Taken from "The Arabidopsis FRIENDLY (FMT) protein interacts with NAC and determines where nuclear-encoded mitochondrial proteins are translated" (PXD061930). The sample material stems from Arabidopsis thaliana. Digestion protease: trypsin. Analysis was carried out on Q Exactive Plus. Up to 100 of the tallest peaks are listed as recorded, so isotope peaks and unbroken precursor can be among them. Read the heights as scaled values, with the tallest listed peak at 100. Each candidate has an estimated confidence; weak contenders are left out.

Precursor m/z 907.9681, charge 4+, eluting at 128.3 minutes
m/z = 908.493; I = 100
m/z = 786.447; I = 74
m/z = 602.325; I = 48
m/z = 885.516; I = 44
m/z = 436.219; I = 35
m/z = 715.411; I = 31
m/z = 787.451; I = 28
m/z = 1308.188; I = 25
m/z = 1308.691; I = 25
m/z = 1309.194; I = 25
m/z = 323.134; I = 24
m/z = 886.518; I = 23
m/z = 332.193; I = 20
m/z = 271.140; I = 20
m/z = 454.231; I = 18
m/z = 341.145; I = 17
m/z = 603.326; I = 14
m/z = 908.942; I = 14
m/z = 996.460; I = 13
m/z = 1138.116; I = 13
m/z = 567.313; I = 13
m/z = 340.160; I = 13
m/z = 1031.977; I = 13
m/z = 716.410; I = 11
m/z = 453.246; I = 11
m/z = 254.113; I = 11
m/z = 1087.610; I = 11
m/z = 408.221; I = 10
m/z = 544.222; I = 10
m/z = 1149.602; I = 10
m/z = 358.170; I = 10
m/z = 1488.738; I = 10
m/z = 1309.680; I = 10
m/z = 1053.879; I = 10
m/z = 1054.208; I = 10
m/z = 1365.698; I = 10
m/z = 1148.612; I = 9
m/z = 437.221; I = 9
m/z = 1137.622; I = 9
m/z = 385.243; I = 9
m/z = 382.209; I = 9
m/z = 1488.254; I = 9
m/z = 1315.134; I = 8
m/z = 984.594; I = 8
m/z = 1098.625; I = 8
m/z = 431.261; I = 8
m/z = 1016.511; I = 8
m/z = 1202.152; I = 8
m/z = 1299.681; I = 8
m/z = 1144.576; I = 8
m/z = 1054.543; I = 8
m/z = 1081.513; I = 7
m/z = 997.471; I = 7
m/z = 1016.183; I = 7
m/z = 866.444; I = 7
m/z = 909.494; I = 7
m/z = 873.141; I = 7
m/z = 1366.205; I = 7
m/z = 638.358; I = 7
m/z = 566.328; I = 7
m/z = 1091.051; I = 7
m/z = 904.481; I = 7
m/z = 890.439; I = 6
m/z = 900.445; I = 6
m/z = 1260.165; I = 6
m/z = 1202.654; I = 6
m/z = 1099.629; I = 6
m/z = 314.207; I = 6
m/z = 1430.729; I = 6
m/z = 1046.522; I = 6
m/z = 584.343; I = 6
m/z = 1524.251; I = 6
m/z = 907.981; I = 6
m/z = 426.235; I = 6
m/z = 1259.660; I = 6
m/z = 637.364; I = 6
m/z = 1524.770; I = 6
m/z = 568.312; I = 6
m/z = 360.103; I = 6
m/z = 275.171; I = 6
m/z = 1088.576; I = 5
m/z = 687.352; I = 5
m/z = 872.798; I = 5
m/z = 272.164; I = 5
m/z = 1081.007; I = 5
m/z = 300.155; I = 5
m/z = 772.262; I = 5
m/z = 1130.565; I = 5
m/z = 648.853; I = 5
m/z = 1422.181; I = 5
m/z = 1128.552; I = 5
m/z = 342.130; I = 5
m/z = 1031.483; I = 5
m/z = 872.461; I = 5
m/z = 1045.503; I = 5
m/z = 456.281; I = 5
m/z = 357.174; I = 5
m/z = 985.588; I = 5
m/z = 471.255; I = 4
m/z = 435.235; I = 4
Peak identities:
b3-NH3: 254.11
b3: 271.14
y3: 275.17
LAD internal: 300.16
SLL internal: 314.21
y4: 332.19
b4-H2O: 340.16
b4-NH3: 341.15
EDP internal: 342.13
b4: 358.17
DED internal: 360.10
ASLL internal: 385.24
y5: 431.26
b5-H2O: 453.25
b5-NH3: 454.23
b5: 471.26
b6-H2O: 566.33
b6-NH3: 567.31
b6-NH3+i: 568.31
b6: 584.34
y7: 602.33
y7+i: 603.33
b7-H2O: 637.36
b7-NH3: 638.36
y8: 715.41
y8+i: 716.41
y9: 786.45
y9+i: 787.45
y26^3: 872.46
y26^3+i: 872.80
y26^3+2i: 873.14
y10: 885.52
y10+i: 886.52
y11: 984.59
b10-H2O: 996.46
b10-H2O+i: 997.47
y12: 1098.63
y12+i: 1099.63
y23^2: 1137.62
y23^2+i: 1138.12
y24^2: 1202.15
y24^2+i: 1202.65
y25^2: 1259.66
y25^2+i: 1260.17
y26-NH3^2: 1299.68
y26^2: 1308.19
y26^2+i: 1308.69
y26^2+2i: 1309.19
y27^2: 1365.70
y27^2+i: 1366.21
Suggested sequence: QAASLLADEDPDETSSSKRPATFLNVVALGNVGAGK, confident
Molecular formula: C155H254N44O56
Calculated monoisotopic mass: 3627.8380 Da
Observed mass: 3627.843 Da
Stretches of unproven order: Q1-A3, A7-E9, T14-L24, G30-N31, A34-K36